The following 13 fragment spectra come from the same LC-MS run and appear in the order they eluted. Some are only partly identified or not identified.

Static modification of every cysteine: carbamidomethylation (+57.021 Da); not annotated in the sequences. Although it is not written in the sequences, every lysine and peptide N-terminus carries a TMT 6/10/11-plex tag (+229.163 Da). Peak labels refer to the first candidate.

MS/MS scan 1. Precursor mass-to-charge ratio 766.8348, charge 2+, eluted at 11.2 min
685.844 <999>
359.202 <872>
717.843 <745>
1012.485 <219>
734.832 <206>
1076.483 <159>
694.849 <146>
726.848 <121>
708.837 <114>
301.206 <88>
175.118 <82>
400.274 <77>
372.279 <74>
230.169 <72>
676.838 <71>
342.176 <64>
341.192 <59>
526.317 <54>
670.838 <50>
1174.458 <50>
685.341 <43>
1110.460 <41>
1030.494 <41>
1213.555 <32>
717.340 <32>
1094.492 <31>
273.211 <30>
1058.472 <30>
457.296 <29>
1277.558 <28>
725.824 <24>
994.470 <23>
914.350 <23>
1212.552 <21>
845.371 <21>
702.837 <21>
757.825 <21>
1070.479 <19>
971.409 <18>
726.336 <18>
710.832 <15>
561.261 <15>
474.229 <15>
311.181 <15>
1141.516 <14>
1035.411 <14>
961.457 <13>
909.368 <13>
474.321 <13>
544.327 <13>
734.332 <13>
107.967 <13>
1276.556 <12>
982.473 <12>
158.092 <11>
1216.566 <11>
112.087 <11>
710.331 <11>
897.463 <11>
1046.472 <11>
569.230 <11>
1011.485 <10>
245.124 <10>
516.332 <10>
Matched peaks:
y1	175.118
y3	359.202
y4	474.229
y5	561.261
y9	909.368
b1	301.206
b2	400.274
b3	457.296
b10	1174.458
y1-NH3	158.092
y2-NH3	245.124
y3-H2O	341.192
y3-NH3	342.176
y9-CH4SO	845.371
y11-H3PO4	1035.411
b4-H3PO4	526.317
b9-H3PO4	961.457
b10-H3PO4	1076.483
b10-CH4SO	1110.460
a1	273.211
a2	372.279
precursor-H3PO4^2	717.843
precursor-CH4SO^2	734.832
precursor-H2O^2	757.825
immonium R-NH3	112.087
intact tag	230.169
Top hit: AVGS[+79.9663]M[+15.9949]GGSSDPSR
Estimated confidence: 80%
Lower-ranked matches: AVGSM[+15.9949]GGS[+79.9663]SDPSR 15%

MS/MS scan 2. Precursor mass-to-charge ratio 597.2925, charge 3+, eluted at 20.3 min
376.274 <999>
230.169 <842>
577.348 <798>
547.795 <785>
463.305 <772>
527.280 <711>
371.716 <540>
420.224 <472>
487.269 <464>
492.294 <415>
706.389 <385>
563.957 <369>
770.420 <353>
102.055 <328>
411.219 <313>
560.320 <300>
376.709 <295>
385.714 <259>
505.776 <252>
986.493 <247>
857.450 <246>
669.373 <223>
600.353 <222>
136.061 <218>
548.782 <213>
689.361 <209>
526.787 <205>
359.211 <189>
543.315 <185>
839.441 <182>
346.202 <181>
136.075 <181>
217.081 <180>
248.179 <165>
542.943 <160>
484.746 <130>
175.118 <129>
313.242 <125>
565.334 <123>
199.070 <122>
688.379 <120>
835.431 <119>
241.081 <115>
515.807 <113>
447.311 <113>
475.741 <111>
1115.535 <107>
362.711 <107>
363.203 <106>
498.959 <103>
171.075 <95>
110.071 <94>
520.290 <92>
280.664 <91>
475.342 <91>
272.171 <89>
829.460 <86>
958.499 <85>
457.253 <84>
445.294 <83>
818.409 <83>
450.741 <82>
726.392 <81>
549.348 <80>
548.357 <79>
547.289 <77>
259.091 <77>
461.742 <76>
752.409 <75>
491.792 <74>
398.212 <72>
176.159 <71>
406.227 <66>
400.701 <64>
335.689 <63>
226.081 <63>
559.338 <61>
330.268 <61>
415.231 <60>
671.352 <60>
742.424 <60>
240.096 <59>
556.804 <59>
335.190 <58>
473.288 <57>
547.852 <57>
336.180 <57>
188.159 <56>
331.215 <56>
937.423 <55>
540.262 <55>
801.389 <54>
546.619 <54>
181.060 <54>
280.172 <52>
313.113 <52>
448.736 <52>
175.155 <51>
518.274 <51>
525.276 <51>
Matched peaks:
y1	376.274
y2	463.305
y3	577.348
y4	706.389
y5	835.431
b1	359.211
b2	487.269
b3	600.353
y2-H2O	445.294
y3-H2O	559.338
y3-NH3	560.320
y3-H2O^2	280.172
y3-NH3^2	280.664
y4-H2O	688.379
y4-NH3	689.361
y5-NH3	818.409
b4-H3PO4	669.373
b5-H3PO4	770.420
b6-H3PO4	857.450
b6-H2O	937.423
b7-H3PO4	986.493
b8-H3PO4	1115.535
a1	331.215
immonium E	102.055
intact tag	230.169
Top hit: EQLS[+79.9663]TSEENSK
Estimated confidence: 95%

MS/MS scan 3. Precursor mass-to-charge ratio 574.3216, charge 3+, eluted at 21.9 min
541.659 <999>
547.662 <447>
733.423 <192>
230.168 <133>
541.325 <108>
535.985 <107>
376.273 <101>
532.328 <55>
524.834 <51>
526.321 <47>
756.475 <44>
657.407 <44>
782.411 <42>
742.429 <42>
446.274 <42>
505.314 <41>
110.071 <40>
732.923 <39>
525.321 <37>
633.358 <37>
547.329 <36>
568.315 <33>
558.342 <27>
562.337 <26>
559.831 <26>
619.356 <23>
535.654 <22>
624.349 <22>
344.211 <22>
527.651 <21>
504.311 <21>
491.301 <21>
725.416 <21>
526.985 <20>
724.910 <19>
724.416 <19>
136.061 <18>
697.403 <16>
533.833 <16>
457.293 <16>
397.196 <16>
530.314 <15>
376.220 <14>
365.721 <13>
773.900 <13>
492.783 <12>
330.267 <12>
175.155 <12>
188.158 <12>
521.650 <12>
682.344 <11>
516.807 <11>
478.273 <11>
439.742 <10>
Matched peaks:
y1	376.273
y2	505.314
b1	344.211
b2	457.293
b3	558.342
b4	657.407
b5	756.475
b7^2	525.321
y4-H3PO4^2	365.721
b7-NH3^2	516.807
b8-H3PO4^2	559.831
b9-H3PO4^2	624.349
precursor-H3PO4^3	541.659
precursor-H2O^3	568.315
immonium H	110.071
intact tag	230.168
Top hit: NLTVVHRS[+79.9663]EK
Estimated confidence: 99%

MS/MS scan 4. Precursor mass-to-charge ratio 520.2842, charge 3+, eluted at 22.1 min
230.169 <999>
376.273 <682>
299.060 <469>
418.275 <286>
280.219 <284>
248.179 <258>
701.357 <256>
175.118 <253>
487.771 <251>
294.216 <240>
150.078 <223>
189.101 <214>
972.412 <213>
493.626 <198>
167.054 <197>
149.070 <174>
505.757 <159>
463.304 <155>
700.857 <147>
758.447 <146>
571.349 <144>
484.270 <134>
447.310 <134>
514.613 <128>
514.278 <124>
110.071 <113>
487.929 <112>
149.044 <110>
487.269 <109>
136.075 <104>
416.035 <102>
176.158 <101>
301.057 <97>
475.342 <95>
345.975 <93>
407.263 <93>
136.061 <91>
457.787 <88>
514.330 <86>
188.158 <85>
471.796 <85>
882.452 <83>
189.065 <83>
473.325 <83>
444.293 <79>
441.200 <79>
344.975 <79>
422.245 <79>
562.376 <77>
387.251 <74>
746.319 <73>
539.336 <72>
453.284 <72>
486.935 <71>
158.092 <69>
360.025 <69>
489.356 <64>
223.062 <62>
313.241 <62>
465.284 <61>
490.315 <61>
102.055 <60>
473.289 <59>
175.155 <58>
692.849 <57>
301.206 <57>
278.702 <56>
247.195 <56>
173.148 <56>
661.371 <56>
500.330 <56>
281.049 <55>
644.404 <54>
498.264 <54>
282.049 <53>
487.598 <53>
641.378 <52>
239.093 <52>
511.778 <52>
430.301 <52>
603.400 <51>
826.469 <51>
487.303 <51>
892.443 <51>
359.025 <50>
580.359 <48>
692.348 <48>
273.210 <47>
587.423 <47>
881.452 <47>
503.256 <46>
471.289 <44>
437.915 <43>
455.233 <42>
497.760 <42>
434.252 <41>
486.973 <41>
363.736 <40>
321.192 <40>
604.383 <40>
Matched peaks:
y1	175.118
y5	746.319
y7	972.412
b1	587.423
b1^2	294.216
b3^2	407.263
b4^2	457.787
b5^2	514.330
b6^2	571.349
y1-NH3	158.092
precursor-H2O^3	514.278
immonium E	102.055
immonium Y	136.075
intact tag	230.169
precursor-H2O^3 13C	514.613
Top hit: KPETINY[+79.9663]R
Estimated confidence: 90%

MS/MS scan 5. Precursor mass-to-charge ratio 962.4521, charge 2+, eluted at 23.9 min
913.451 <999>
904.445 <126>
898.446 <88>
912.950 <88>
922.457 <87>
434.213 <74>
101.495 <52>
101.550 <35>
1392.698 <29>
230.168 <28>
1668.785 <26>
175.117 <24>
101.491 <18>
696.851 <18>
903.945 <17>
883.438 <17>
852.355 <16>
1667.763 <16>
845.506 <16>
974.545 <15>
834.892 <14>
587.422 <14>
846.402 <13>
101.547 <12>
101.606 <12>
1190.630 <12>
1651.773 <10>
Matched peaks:
y1	175.117
y3	434.213
b1	587.422
b3	845.506
b4	974.545
y7-H3PO4	852.355
b6-H3PO4	1190.630
b8-H3PO4	1392.698
b8-H3PO4^2	696.851
b10-H3PO4	1651.773
precursor-H3PO4^2	913.451
intact tag	230.168
Top hit: KEEEFS[+79.9663]SDQMR
Estimated confidence: 70%
Lower-ranked matches: KEEEFSS[+79.9663]DQMR 25%

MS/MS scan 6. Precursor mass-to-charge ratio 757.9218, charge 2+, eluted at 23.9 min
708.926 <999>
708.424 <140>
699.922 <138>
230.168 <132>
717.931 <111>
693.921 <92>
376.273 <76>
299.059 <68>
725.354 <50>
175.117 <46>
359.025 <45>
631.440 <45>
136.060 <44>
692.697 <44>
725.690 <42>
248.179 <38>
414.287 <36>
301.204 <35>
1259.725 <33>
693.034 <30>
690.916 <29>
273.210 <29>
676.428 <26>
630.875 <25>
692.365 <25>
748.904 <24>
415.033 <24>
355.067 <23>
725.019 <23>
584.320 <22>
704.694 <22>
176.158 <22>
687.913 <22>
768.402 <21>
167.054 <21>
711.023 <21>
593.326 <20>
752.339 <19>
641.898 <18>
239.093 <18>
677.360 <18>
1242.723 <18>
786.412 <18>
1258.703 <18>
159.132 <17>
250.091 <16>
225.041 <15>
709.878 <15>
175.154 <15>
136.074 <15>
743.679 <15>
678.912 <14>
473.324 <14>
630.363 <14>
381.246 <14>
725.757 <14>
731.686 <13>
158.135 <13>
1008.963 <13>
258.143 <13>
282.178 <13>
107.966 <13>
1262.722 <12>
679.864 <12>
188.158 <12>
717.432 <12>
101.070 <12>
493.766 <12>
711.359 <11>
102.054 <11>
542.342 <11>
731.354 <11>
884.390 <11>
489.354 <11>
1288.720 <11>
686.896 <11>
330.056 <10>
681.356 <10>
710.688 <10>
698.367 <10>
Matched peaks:
y1	175.117
y3	631.440
b1	301.204
b2	414.287
b6	884.390
b6-H3PO4	786.412
a1	273.210
precursor-H3PO4^2	708.926
precursor-H2O^2	748.904
intact tag	230.168
Top hit: AIT[+79.9663]SSDVKR
Estimated confidence: 35%
Lower-ranked matches: AITS[+79.9663]SDVKR 35%; AITSS[+79.9663]DVKR 25%

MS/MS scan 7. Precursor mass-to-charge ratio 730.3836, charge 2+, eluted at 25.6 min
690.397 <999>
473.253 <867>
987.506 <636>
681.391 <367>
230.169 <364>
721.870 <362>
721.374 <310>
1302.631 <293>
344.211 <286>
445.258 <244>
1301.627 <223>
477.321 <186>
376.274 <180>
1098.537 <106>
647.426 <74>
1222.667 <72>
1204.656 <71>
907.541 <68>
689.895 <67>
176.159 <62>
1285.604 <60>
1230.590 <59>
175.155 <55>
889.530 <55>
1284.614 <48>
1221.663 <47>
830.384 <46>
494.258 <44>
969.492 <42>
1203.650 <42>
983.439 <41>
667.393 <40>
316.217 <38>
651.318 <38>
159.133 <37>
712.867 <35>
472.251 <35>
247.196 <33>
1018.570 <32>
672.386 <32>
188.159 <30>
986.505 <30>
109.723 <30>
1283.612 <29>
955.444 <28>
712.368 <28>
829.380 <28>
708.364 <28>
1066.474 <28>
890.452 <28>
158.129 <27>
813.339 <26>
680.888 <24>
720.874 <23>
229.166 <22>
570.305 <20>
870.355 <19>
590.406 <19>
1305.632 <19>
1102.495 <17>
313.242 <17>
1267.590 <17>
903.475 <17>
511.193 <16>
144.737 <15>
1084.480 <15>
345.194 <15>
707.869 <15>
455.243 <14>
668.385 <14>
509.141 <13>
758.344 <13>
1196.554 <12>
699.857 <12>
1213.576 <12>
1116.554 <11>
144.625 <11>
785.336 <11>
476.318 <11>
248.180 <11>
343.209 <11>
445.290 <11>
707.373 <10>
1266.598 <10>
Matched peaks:
y1	376.274
y2	477.321
y3	590.406
y4	647.426
y5	890.452
y6	987.506
y6^2	494.258
y7	1116.554
b1	344.211
b2	473.253
b3	570.305
b4	813.339
b5	870.355
b6	983.439
b7	1084.480
y6-H2O	969.492
y7-H2O	1098.537
b2-H2O	455.243
b7-H2O	1066.474
a1	316.217
a2	445.258
a4	785.336
a6	955.444
precursor-H3PO4^2	681.391
precursor-H2O^2	721.374
precursor-NH3^2	721.870
internal PY[+79.9663]GI	511.193
intact tag	230.169
Top hit: NEPY[+79.9663]GITK
Estimated confidence: 99%

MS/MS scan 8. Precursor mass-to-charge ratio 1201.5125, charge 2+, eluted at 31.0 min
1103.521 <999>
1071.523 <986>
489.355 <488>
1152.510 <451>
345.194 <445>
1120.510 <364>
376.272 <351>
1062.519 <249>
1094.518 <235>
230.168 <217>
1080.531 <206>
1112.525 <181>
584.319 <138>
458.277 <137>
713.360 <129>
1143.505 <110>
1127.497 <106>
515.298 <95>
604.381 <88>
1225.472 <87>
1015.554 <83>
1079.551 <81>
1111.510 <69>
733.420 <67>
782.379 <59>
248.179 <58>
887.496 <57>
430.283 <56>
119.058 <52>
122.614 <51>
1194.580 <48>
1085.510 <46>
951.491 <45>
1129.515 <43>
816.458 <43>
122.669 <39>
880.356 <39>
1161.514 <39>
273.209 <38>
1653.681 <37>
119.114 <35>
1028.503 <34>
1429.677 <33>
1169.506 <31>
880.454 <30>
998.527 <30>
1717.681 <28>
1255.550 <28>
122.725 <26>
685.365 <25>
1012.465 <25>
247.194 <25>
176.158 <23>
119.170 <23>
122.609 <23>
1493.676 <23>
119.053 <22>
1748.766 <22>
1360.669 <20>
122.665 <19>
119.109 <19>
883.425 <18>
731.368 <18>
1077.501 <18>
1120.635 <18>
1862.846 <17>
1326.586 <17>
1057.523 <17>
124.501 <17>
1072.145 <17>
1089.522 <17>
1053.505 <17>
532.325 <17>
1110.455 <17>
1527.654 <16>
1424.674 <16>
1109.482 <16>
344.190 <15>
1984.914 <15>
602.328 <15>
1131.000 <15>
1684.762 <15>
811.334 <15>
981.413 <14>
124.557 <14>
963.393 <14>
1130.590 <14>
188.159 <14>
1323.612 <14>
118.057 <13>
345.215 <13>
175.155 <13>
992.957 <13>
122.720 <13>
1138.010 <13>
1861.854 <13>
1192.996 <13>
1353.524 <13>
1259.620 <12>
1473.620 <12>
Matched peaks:
y1	376.272
y2	489.355
y3	604.381
y4	733.420
y5	880.454
y6	951.491
y7	1079.551
y8	1194.580
y9	1323.612
y10	1424.674
b1	345.194
b2	458.277
b3	515.298
b5	811.334
y5-CH4SO	816.458
y6-CH4SO	887.496
y7-CH4SO	1015.554
y7-NH3	1062.519
y9-CH4SO	1259.620
y10-CH4SO	1360.669
y11-H3PO4	1493.676
y11-CH4SO	1527.654
b4-H3PO4	584.319
b5-H3PO4	713.360
b6-H3PO4	880.356
b9-H3PO4	1225.472
b10-H3PO4	1353.524
a2	430.283
precursor-H3PO4^2	1152.510
precursor-CH4SO^2	1169.506
intact tag	230.168
Top hit: DIGS[+79.9663]ES[+79.9663]TEDQAM[+15.9949]EDIK
Estimated confidence: 90%
Lower-ranked matches: DIGS[+79.9663]EST[+79.9663]EDQAM[+15.9949]EDIK 5%

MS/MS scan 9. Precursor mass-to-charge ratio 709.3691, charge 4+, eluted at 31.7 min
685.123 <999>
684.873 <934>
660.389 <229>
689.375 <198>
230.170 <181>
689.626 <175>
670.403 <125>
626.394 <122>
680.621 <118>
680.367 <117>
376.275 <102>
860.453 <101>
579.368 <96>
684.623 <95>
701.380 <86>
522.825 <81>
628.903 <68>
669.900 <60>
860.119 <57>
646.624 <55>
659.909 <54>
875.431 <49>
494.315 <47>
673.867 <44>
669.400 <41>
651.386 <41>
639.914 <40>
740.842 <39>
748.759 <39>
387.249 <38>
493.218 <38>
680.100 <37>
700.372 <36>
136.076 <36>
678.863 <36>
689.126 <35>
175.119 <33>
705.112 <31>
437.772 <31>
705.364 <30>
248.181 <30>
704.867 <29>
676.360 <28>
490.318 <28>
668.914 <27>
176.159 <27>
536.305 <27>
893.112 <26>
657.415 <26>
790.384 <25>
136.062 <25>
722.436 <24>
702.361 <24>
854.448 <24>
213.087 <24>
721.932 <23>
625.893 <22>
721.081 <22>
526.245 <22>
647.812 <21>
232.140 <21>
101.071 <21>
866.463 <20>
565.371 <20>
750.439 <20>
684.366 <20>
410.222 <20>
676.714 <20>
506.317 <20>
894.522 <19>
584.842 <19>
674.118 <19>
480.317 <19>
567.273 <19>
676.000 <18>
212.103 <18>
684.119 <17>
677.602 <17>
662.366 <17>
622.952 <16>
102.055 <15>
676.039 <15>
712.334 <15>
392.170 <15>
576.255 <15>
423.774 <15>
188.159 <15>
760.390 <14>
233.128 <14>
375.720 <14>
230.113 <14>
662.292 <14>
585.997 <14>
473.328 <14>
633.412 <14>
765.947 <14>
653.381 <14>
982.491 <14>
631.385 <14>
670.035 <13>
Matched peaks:
y1	175.119
y2	232.140
y3	392.170
y4	493.218
b3^2	387.249
b4^2	437.772
b5^2	494.315
b6^2	522.825
b7^2	579.368
b8^2	628.903
b9^2	657.415
b10^2	721.932
b15^3	721.081
y5-H3PO4	576.255
y10-H3PO4^2	647.812
y11-H3PO4^2	712.334
y12-H3PO4^2	740.842
y13-H3PO4^2	790.384
y15-H3PO4^2	875.431
y17-H3PO4^2	982.491
precursor-H3PO4^4	684.873
precursor-H2O^4	704.867
precursor-NH3^4	705.112
immonium E	102.055
intact tag	230.170
precursor-H3PO4^4 13C	685.123
precursor-NH3^4 13C	705.364
b10^2 13C	722.436
Top hit: KGETLGLVGESGCGKT[+79.9663]TCGR
Estimated confidence: 65%
Lower-ranked matches: KGETLGLVGES[+79.9663]GCGKTTCGR 25%; KGETLGLVGESGCGKTT[+79.9663]CGR 5%

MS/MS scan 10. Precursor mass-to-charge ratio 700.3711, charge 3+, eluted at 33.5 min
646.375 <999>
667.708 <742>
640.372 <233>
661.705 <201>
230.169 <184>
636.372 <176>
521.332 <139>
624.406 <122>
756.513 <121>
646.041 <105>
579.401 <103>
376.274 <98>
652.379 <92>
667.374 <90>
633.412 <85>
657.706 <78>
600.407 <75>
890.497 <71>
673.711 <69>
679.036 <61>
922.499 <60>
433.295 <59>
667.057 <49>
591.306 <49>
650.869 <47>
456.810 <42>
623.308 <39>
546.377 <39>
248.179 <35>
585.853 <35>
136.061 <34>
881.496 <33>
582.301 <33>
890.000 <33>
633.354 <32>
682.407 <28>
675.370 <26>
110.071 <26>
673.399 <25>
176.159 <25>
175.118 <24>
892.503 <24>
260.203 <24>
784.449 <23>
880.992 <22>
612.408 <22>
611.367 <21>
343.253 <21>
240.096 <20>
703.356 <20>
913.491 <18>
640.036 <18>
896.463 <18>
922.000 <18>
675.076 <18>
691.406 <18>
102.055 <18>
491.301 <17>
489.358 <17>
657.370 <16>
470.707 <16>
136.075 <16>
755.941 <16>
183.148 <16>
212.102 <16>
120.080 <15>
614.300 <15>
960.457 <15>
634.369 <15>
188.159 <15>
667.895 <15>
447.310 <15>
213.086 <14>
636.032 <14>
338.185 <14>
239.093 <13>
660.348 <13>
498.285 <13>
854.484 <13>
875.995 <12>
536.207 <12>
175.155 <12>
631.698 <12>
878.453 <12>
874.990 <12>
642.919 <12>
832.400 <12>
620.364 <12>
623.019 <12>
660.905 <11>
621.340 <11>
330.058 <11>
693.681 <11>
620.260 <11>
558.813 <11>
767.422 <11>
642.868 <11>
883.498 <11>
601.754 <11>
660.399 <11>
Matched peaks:
y1	376.274
y2	433.295
y3	546.377
y5	756.513
y6^2	456.810
y7^2	521.332
y8^2	585.853
b5	675.370
y9-H3PO4^2	620.364
y9-H2O^2	660.348
y12-H3PO4^2	755.941
y13-H3PO4^2	784.449
b4-CH4SO	498.285
b5-CH4SO	611.367
b8-H3PO4	960.457
b10-H3PO4^2	623.308
precursor-H3PO4^3	667.708
precursor-CH4SO^3	679.036
immonium E	102.055
intact tag	230.169
Top hit: GM[+15.9949]GALSS[+79.9663]EERPIIGK
Estimated confidence: 80%
Lower-ranked matches: GM[+15.9949]GALS[+79.9663]SEERPIIGK 20%

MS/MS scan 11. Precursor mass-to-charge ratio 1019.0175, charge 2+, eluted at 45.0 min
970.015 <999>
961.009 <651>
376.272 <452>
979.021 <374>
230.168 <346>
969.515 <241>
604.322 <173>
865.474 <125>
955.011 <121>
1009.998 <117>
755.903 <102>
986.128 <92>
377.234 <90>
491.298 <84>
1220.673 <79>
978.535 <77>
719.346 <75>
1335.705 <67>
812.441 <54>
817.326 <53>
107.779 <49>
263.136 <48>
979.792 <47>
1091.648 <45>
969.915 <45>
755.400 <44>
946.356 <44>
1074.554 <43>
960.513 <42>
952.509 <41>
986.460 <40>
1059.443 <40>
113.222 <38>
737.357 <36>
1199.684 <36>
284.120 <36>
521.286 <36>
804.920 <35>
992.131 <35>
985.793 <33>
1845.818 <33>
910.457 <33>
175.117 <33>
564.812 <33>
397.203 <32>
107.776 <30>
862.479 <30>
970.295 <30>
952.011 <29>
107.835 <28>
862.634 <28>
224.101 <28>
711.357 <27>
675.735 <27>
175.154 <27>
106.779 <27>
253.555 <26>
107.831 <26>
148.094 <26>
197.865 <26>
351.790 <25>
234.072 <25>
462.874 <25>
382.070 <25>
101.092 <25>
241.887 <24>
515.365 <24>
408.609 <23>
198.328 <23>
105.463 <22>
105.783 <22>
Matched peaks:
y1	376.272
y2	491.298
y6	865.474
y8	1091.648
y9	1220.673
y10	1335.705
b1	377.234
b3	521.286
b5	817.326
b6	946.356
b7	1059.443
b4-H3PO4	604.322
b5-H3PO4	719.346
b8-H3PO4	1074.554
precursor-H3PO4^2	970.015
precursor-H2O^2	1009.998
intact tag	230.168
Top hit: FGST[+79.9663]DELISTSVDK
Estimated confidence: 95%

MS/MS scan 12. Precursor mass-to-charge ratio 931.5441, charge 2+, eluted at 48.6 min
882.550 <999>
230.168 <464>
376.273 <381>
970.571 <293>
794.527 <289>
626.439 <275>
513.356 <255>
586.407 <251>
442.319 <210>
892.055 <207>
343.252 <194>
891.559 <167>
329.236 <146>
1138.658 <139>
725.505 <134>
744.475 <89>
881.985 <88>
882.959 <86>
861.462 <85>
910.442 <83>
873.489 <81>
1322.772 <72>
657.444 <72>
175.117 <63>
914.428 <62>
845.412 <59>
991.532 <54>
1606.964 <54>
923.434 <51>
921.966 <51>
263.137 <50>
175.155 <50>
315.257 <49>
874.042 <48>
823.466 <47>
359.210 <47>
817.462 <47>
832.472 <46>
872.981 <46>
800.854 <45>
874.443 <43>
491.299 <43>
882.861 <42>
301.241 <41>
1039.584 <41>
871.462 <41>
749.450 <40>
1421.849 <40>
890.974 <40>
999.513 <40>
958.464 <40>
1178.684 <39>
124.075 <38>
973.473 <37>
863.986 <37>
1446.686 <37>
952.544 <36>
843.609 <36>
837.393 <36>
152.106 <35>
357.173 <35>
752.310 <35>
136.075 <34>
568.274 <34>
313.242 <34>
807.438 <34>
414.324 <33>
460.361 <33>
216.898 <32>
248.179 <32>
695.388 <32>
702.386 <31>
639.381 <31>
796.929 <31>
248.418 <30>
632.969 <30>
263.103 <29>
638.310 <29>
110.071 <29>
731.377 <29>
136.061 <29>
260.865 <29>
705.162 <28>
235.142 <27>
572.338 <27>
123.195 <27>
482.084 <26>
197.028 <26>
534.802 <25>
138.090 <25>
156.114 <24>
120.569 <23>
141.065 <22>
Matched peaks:
y1	376.273
y3	586.407
y4	657.444
y5	744.475
y7	970.571
b1	343.252
b2	442.319
b3	513.356
b4	626.439
b5	725.505
y8-H3PO4	1039.584
y9-H3PO4	1138.658
y11-H3PO4	1322.772
y12-H3PO4	1421.849
b6-H3PO4	794.527
b10-H3PO4	1178.684
a1	315.257
a2	414.324
precursor-H3PO4^2	882.550
intact tag	230.168
Top hit: LVAIVS[+79.9663]PESAPIK
Estimated confidence: 99%

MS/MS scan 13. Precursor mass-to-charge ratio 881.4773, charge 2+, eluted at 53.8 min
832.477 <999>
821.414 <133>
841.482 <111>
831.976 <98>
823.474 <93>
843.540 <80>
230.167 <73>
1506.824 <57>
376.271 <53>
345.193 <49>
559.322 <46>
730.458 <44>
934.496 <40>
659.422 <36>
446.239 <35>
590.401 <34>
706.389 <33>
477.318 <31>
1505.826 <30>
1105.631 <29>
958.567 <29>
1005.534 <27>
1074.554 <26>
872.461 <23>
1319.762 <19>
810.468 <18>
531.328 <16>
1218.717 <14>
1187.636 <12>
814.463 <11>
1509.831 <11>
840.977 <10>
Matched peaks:
y1	376.271
y2	477.318
y3	590.401
b1	345.193
b2	446.239
b3	559.322
b4	706.389
b5	821.414
b6	934.496
b7	1005.534
y4-H3PO4	659.422
y5-H3PO4	730.458
y6-H3PO4	843.540
y7-H3PO4	958.567
y8-H3PO4	1105.631
y9-H3PO4	1218.717
y10-H3PO4	1319.762
b8-H3PO4	1074.554
b9-H3PO4	1187.636
a3	531.328
precursor-H3PO4^2	832.477
precursor-H2O^2	872.461
intact tag	230.167
Top hit: DTLFDLAS[+79.9663]LTK
Estimated confidence: 99%

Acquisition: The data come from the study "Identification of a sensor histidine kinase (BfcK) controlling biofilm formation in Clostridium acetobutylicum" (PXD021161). The sample derives from Clostridium acetobutylicum. Phosphoproteomic comparison of Clostridium acetobutylicum strains, including a histidine kinase (bfcK) disruptant that loses biofilm formation, grown in P2 medium. Cells were sampled at 12 h (exponential) and 36 h (solventogenesis) and analysed by TMT-labelled proteomics and phosphoproteomics. Cells ground in liquid nitrogen, lysed in urea, trypsin digested, TMT labelled, high-pH reverse-phase fractionation, IMAC phosphopeptide enrichment, LC-MS/MS on Q Exactive. Experimental condition: medium: P2 fermentation medium. Cleaved with trypsin. Note that the data were acquired on Q Exactive with HCD fragmentation.